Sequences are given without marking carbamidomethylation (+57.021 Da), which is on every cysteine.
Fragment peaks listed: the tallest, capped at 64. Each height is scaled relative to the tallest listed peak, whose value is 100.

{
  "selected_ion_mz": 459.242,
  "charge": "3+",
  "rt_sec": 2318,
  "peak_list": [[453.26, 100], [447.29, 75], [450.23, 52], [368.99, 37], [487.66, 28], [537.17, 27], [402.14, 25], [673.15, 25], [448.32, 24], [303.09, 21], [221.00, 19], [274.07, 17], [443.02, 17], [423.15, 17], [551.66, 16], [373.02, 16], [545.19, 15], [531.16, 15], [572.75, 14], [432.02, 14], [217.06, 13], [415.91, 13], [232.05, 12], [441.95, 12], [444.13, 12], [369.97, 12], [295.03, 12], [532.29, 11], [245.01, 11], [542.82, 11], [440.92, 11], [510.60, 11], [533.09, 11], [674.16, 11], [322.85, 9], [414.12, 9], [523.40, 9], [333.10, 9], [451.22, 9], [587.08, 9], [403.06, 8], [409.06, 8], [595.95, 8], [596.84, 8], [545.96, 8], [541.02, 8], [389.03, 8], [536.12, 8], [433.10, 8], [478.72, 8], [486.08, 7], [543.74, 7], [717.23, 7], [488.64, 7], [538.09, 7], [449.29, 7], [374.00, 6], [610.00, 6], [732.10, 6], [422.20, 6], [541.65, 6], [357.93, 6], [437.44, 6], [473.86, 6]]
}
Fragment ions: 232.05 = y2 +GR, 303.09 = y3 +A, 402.14 = y4 +V, 531.16 = y5 +E, 322.85 = y6^2+ +L, 295.03 = b2 +FF, 487.66 = b8^2+, 537.17 = b9^2+ +V, 572.75 = b10^2+ +A, 423.15 = b3 or b7^2+, 453.26 = parent-H2O^3+, 403.06 = y4 iso1
Interpretation: FFQHTALEVAGR
Reliability: confident
Molecular formula: C63H94N18O17 | Calculated mass: 1374.7044 Da | Intensity explained: 30% | Bond coverage: 6 of 11 | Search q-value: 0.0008 | Neutral mass: 1374.704 Da | Order not fixed by the main ion series: Q3-A6, G11-R12

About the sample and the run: Proteins were proteolysed with trypsin. Which fragmentation method? CID. The fragment scans are low resolution (about ±0.5 m/z).